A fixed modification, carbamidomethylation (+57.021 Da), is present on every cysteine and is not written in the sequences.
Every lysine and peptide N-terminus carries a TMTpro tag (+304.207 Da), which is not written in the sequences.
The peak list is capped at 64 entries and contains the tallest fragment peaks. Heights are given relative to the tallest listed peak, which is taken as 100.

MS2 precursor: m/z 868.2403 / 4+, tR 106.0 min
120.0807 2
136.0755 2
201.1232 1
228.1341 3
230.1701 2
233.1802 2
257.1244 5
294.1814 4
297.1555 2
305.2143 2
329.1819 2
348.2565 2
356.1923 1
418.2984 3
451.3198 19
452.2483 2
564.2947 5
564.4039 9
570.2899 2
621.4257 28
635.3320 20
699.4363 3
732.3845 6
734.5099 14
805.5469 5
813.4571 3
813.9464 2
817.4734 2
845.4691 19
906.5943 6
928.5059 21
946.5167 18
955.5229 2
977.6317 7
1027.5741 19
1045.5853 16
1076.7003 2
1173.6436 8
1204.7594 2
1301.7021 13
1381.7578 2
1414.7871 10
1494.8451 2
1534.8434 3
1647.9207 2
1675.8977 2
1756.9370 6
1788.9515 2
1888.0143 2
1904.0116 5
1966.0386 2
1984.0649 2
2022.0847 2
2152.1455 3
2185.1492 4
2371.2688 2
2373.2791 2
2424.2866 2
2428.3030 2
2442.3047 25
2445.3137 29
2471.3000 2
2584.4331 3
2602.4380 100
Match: SGDAPITVQQLGTAYVSATTGAVATALGLK
Chance of being right: 99%
Modified residues: only the fixed ones
Elemental formula: C141[13C]14H259N35[15N]4O49
Bonds covered: 18 of 29
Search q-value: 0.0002
Protein: Sideroflexin-3 (Sfxn3, Q9JHY2)
Taxon: Rattus norvegicus
Peak assignments:
136.08	imm Y
201.12	int(TV)
228.13	int(VQ)
257.12	int(QQ)
305.21	tag ion
329.18	int(TVQ)
356.19	int(VQQ)
451.32	y1
564.29	b3
564.40	y2
621.43	y3
635.33	b4
732.38	b5
734.51	y4
805.55	y5
817.47	a6
845.47	b6
906.59	y6
928.51	b7-H2O
946.52	b7
977.63	y7
1027.57	b8-H2O
1045.59	b8
1076.70	y8
1173.64	b9
1204.76	y10
1301.70	b10
1414.79	b11
1788.95	b15-H2O
1888.01	b16-H2O

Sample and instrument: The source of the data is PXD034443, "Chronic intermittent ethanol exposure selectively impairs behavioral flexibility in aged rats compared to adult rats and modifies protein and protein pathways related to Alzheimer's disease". Derived from Rattus norvegicus. Sample conditions: material: hippocampus; time: aged (70 weeks old at start); tmt mix: ethanol gavage and water gavage rats; fraction: 1. Digestion: trypsin. Instrument = Q Exactive HF.